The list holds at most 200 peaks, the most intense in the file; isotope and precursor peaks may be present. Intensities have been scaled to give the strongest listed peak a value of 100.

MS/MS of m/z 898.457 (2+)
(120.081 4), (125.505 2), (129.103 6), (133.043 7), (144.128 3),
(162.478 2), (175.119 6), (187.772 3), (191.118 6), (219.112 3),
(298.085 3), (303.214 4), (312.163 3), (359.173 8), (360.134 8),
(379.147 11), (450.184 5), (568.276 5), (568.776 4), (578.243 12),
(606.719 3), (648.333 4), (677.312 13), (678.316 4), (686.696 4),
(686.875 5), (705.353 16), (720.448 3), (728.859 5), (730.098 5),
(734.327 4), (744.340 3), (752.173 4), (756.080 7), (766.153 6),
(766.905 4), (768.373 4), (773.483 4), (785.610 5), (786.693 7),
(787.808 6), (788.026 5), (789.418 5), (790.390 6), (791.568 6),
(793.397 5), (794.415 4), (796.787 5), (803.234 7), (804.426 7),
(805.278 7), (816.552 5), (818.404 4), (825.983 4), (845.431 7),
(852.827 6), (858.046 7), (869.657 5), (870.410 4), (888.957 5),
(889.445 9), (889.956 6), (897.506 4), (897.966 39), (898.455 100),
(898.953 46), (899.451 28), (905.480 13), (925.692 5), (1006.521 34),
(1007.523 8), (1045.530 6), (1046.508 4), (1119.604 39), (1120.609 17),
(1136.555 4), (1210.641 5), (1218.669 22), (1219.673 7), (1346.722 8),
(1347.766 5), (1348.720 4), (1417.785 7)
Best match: AFC(cam)AQVITTVGSEEKR
ID confidence: 0.99
Also possible: -
PTMs: carbamidomethylation on C3; Elemental formula: C76H126N22O26S; Calculated mass: 1794.8934 Da; Matched intensity: 62%; Backbone bonds with an ion: 12 of 15; Precursor neutral mass: 1794.899 Da
Fragment matches:
* 175.119 = y(1)
* 303.214 = y(2)
* 648.333 = y(5)
* 705.353 = y(6)
* 804.426 = y(7)
* 905.480 = y(8)
* 1006.521 = y(9)
* 1119.604 = y(10)
* 1218.669 = y(11)
* 1346.722 = y(12)
* 1417.785 = y(13)
* 789.418 = y(14)(2+)
* 219.112 = b(2)
* 379.147 = b(3)
* 450.184 = b(4)
* 578.243 = b(5)
* 677.312 = b(6)
* 790.390 = b(7)
* 191.118 = a(2)
* 889.445 = precursor-H2O(2+)
* 898.455 = precursor(2+)
* 360.134 = internal C(cam)AQ
* 120.081 = imm. F
* 133.043 = imm. C(cam)
* 678.316 = b(6) isotope
* 898.953 = precursor(2+) isotope
* 899.451 = precursor(2+) 2nd isotope
* 1007.523 = y(9) isotope
* 1120.609 = y(10) isotope
* 1219.673 = y(11) isotope

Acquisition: Digestion: trypsin. The spectra come from LTQ Orbitrap Elite, and fragmentation was by HCD.